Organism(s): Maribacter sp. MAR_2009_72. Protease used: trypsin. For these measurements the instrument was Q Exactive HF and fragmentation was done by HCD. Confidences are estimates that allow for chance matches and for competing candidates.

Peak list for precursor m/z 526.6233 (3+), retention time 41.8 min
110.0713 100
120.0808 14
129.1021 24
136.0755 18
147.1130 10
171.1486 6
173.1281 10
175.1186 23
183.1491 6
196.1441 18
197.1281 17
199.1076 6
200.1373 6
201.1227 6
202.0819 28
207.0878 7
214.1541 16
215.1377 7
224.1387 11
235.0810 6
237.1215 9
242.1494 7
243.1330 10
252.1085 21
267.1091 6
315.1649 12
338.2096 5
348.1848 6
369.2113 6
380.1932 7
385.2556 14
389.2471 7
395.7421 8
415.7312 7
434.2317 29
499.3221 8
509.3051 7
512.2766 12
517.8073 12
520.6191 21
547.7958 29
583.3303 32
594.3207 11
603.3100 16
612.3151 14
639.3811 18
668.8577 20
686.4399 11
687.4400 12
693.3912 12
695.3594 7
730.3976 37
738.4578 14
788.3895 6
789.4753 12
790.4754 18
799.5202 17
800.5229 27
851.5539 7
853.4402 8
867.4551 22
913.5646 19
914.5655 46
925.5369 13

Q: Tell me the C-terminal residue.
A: Arginine [R].

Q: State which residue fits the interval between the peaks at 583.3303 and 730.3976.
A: For a gap of 147.0673, the match is phenylalanine (F), with residue mass 147.0684.

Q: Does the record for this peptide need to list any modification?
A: The answer is no.

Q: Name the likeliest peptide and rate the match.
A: QLLEAGVHFGHLTR (prob. 99%)

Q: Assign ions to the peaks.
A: 110.07: H immonium, 120.08: F immonium, 175.12: y1, 197.13: internal LT-H2O, 214.15: a2, 215.14: internal LT, 224.14: b2-H2O, 242.15: b2, 243.13: internal LE, 338.21: b3-NH3, 389.25: y3, 415.73: b8-H2O²⁺, 434.23: y7²⁺, 512.28: y9²⁺, 520.62: precursor-H2O³⁺, 547.80: y10²⁺, 583.33: y5, 594.32: b6-H2O, 603.31: y11-H2O²⁺, 612.32: y11²⁺, 668.86: y12²⁺, 693.39: b7-H2O, 730.40: y6, 867.46: y7

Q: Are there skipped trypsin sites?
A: No missed cleavages.

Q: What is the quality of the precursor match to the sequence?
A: The error is +0.4 ppm, given a calculated m/z of 526.6231.

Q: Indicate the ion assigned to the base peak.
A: At m/z 110.0713: H immonium, corresponding to the immonium ion of histidine.